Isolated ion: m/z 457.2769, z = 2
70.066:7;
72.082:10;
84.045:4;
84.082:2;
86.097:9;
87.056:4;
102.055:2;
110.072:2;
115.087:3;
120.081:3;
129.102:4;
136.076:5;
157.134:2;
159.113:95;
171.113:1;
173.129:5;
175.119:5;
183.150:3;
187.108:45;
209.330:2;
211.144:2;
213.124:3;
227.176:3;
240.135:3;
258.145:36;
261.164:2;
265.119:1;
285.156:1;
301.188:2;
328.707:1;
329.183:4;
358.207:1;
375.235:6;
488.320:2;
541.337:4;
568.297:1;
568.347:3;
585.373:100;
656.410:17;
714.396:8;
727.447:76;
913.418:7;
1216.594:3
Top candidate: SVAAPITVR, 0.99
Modified residues: none; Elemental formula: C40H72N12O12; Theoretical neutral mass: 912.5393 Da; Precursor mass error: -0.0 ppm; Matched intensity: 86%; Bonds covered: 6 of 8; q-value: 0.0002; Organism: Homo sapiens; Order taken from the database: S1-V2, T7-V8
Explained peaks:
175.119  y1
375.235  y3
488.320  y4
585.373  y5
656.410  y6
328.707  y6^2
727.447  y7
187.108  b2
258.145  b3
329.183  b4
358.207  y3-NH3
568.347  y5-NH3
240.135  b3-H2O
159.113  a2
301.188  a4
171.113  int(VA)
183.150  int(PI-CO)
211.144  int(PI)
70.066  Imm-P
72.082  Imm-V
86.097  Imm-L/I

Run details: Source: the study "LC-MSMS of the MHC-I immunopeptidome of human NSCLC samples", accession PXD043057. This one is from Homo sapiens. Frozen tumor tissue homogenized in CHAPS lysis buffer; MHC I complexes immunoprecipitated with W6/32 antibody beads, acid-eluted, peptides desalted on C18 stage tips; label-free nanoLC-MS/MS (C18, positive mode) on Q Exactive HF or Orbitrap Exploris 480. Sample conditions: material: lung tumor tissue; clinical group: non-small cell lung carcinoma; extract: MHC class I immunoprecipitation (W6/32), eluted peptides. The analysis was done without digesting the sample with a protease.